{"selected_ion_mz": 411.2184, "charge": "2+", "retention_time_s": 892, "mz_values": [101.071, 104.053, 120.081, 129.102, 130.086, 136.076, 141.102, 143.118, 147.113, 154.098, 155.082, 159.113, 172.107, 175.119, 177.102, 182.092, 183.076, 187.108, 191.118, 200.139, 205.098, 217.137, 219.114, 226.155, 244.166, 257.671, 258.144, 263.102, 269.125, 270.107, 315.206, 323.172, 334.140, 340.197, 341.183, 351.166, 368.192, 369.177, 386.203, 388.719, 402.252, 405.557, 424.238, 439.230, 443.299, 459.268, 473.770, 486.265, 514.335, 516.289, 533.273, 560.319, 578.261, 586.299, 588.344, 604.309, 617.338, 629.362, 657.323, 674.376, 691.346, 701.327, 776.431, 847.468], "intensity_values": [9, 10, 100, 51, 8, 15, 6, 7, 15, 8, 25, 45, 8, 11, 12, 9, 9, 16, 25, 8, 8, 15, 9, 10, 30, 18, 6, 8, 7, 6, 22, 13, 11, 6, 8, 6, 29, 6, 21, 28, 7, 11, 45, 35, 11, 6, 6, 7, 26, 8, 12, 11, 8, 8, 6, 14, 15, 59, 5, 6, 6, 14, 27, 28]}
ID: FNTGLNR
Confidence in the match: 90%
Other possibilities: none in contention
PTMs: none; Theoretical neutral mass: 820.4192 Da; Mass error: +3.8 ppm; Intensity explained: 14%; Backbone bonds with an ion: 5 of 6; Neutral mass: 820.422 Da; Residues whose order the peaks leave open: F1-N2
Peak annotations:
120.081	imm. F
175.119	y1
402.252	y3
459.268	y4
533.273	b5
560.319	y5
Apparently also in the isolation window: QASVAFDAKAPK (3+), giving y1 147.113, y2 244.166, y3 315.206, b4 386.203, y4 443.299, y5 514.335, b6 604.309, y6 629.362, y7 776.431, y8 847.468

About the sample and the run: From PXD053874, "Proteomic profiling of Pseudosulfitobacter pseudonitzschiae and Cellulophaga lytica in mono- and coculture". The study's record names Cellulophaga lytica and Pseudosulfitobacter pseudonitzschiae. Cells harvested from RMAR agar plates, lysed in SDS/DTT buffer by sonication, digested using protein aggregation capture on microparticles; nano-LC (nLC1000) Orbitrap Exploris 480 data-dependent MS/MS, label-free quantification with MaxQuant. Experimental condition: material: cells from agar colonies; medium: RMAR agar (1.2% agar). Digestion enzyme: trypsin. Tandem mass spectra were obtained on Orbitrap Exploris 480 by means of HCD fragmentation.